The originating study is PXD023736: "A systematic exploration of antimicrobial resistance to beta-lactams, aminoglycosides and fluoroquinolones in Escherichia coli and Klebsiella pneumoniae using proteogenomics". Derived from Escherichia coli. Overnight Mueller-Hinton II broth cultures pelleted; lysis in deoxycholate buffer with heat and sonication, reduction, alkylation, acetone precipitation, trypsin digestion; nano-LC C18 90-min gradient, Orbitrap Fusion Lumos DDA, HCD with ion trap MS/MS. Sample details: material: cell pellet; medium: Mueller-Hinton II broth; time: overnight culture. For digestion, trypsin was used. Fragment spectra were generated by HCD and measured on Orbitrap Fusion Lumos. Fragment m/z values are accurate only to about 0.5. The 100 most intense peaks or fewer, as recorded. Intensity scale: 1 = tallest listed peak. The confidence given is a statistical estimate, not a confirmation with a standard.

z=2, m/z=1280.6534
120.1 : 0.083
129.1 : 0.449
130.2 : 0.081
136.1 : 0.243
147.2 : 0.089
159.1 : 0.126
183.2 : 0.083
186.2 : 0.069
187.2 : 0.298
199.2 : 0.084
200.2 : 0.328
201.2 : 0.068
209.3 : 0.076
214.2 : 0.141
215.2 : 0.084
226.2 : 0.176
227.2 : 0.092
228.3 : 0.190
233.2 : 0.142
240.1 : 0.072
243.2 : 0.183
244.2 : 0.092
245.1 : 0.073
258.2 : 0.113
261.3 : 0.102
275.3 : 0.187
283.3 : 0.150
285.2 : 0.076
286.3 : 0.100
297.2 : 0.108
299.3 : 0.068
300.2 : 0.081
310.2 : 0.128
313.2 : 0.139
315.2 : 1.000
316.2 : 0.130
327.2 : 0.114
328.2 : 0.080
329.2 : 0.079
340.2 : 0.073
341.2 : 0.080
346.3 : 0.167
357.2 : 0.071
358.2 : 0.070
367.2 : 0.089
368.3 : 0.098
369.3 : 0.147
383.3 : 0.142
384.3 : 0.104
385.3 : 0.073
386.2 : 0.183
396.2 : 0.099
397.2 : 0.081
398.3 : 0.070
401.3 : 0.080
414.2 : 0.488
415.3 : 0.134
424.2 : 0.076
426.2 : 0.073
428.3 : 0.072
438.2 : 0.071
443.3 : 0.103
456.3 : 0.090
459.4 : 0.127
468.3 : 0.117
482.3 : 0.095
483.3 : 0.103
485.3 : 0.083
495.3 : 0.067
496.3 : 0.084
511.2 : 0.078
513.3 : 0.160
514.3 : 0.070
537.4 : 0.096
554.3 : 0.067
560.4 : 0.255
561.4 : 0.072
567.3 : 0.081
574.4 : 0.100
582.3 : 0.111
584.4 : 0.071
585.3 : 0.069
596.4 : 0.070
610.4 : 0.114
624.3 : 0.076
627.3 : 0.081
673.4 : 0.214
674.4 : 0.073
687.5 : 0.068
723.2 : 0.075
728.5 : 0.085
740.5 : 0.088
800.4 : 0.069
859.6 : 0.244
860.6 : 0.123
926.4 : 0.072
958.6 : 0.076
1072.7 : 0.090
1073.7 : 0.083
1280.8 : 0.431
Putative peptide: GEQVVNIGSQDMNDNVWLTLAKK at M+1
P(correct): 55%
Alternative assignments: GEQVVNIGSQDMNDDVWLTLAKK, 35%
Neutral mass: 2559.292 Da (M+1 peak)
Fragment assignments, taking the likeliest candidate:
147.2,y1
275.3,y2
346.3,y3
459.4,y4
560.4,y5
673.4,y6
859.6,y7
958.6,y8
1072.7,y9
187.2,b2
315.2,b3
414.2,b4
513.3,b5
627.3,b6
740.5,b7
129.1,y1-H2O
297.2,b3-H2O
396.2,b4-H2O
495.3,b5-H2O
496.3,b5-NH3
610.4,b6-NH3
386.2,a4
485.3,a5
415.3,b4 13C
514.3,b5 13C
561.4,y5 13C
674.4,y6 13C
860.6,y7 13C